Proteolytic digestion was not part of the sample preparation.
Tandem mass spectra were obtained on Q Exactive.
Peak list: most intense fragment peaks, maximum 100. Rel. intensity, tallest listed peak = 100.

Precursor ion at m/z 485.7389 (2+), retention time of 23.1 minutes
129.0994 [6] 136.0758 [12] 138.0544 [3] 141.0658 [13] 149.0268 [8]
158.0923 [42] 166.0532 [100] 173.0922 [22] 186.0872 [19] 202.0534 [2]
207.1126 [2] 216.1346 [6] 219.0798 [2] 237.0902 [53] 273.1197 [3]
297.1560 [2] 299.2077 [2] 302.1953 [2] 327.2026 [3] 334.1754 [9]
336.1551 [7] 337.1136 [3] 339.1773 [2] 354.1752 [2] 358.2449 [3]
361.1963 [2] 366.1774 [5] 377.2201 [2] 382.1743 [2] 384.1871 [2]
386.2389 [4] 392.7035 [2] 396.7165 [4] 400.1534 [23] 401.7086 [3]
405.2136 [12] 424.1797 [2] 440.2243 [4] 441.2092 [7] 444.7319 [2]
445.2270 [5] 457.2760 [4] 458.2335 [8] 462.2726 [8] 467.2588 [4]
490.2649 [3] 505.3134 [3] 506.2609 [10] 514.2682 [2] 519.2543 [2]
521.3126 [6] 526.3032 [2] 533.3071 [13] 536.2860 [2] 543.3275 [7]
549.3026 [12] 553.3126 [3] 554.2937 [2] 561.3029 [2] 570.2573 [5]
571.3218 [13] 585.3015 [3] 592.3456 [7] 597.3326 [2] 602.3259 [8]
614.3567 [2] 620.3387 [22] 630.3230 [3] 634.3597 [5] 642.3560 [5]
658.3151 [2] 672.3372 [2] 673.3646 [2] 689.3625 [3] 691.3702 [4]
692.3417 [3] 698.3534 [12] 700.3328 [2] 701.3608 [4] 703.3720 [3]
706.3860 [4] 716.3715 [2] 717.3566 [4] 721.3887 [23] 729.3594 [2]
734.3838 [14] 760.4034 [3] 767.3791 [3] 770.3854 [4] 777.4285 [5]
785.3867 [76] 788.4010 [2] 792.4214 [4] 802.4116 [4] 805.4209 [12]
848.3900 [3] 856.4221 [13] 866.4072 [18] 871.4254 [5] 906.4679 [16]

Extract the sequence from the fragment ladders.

The precursor m/z of 485.7389 at charge 2+ translates to a neutral mass of 969.463 Da.

Series: y; read from: C-terminus; start: water plus a proton (19.018):
y1 166.0532: +147.0354 = M(+15.99)
y2 237.0902: +71.0370 = A
y3 400.1534: +163.0632 = Y
y5 570.2573: +170.1039 = a gap that fits A + V, or G + L/I (order open)
y6 698.3534: +128.0961 = K
y7 785.3867: +87.0333 = S
y8 856.4221: +71.0354 = A
End of the y ladder to MH+: 114.05 = N

b series, read from the N-terminus, beginning at a proton (1.007):
b2 186.0872: +185.0799 = a gap that fits A + N, or G + Q (order open)
b3 273.1197: +87.0325 = S
b5 458.2335: +185.1138 = a gap that fits G + K (order open)
b6 571.3218: +113.0883 = L/I
b7 734.3838: +163.0620 = Y
b8 805.4209: +71.0371 = A
How far from the last b ion to MH+ minus water? 147.04 = M(+15.99)

Joining the ladders at b 458.2335 and y 570.2573: 57.01 = G

The spectrum is assigned to NASKGIYAM(ox), calculated mass 969.459 Da. Caveat: nothing in these steps tells L from I.

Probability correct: 0.99
Interpreted peaks: immonium Y = 136.08 | a2 = 158.09 | y1 = 166.05 | y2-64 = 173.09 | b2 = 186.09 | int SK = 216.13 | y2-18 = 219.08 | y2 = 237.09 | b3 = 273.12 | int KGI = 299.21 | int GIY = 334.18 | y3-64 = 336.16 | b4-17 = 384.19 | int SKGI = 386.24 | y3 = 400.15 | int GIYA = 405.21 | b5-18 = 440.22 | b5-17 = 441.21 | b5 = 458.23 | int KGIY = 462.27 | y5-64 = 506.26 | a6 = 543.33 | b6-18 = 553.31 | b6-17 = 554.29 | y5 = 570.26 | b6 = 571.32 | y6-64 = 634.36 | y6 = 698.35 | a7 = 706.39 | b7-18 = 716.37 | b7-17 = 717.36 | y7-64 = 721.39 | b7 = 734.38 | y7-18 = 767.38 | a8 = 777.43 | y7 = 785.39 | b8-17 = 788.40 | y8-64 = 792.42 | b8 = 805.42 | y8 = 856.42